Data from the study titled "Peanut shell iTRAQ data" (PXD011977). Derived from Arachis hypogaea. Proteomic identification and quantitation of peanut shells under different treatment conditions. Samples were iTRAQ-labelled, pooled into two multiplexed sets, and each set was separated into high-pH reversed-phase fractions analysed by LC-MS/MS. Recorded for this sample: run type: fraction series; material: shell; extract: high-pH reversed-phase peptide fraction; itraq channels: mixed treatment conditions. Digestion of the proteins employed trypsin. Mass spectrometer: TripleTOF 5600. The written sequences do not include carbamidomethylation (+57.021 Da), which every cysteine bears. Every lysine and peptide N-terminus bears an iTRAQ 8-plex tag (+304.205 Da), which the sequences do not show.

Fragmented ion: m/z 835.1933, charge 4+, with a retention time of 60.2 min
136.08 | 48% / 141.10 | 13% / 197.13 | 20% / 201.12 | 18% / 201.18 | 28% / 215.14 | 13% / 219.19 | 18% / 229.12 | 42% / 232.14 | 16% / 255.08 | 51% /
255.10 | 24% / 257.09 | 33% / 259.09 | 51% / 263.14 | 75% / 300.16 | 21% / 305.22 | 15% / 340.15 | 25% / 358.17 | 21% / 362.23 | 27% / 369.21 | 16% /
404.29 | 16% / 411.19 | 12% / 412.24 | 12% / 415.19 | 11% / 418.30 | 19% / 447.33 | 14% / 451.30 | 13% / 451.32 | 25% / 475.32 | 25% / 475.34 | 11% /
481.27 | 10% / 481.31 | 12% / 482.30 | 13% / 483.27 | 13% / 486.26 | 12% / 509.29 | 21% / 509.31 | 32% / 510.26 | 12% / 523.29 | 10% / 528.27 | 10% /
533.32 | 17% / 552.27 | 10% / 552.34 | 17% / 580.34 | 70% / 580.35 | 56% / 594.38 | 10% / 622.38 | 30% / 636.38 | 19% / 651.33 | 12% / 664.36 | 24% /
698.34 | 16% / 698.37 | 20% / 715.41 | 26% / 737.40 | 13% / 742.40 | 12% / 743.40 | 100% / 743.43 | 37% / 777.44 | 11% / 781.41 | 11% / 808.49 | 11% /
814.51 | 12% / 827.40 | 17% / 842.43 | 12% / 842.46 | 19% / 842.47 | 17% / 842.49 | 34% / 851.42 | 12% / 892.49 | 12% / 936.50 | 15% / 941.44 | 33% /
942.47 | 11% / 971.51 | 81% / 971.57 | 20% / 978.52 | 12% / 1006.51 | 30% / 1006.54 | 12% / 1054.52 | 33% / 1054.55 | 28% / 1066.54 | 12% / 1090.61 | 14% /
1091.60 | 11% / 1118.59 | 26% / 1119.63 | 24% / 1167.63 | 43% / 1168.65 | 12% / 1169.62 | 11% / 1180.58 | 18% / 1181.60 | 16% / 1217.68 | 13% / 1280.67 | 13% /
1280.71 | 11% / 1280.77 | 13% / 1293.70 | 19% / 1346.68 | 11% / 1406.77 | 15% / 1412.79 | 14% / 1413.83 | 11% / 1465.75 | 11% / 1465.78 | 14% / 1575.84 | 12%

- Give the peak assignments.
  y2 +GR at 232.14, y7 at 827.40, y8 +N at 941.44, y9 +L at 1054.52, y10 +L at 1167.63, y11 +L at 1280.71, y13 +NA at 1465.78, b1 +G at 362.23, b2 +F at 509.31, b3 +A at 580.34, b4 +Y at 743.40, b5 +V at 842.47, b6 +E at 971.51, b7 +F at 1118.59, b9 +VE at 1346.68, y14-H2O at 1575.84, a2 at 481.31, a3 at 552.34, internal IDA at 300.16, immonium Y at 136.08

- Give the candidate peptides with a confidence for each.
  GFAYVEFVEIDAVQNALLLNESELHGR
How sure: 0.99
Alternatives: nothing close

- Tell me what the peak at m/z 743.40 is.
  m/z 743.40 is assigned as b4, that is, the first 4 residues (GFAY), charge 1+.

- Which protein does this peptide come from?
  RRM domain-containing protein (Ahy_A09g042954, A0A445BH67), residues 138 to 164 (not unique: other genes encoding it, 2).

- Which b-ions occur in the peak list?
  b1, b2, b3, b4, b5, b6, b7 and b9.

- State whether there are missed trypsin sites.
  The peptide contains none.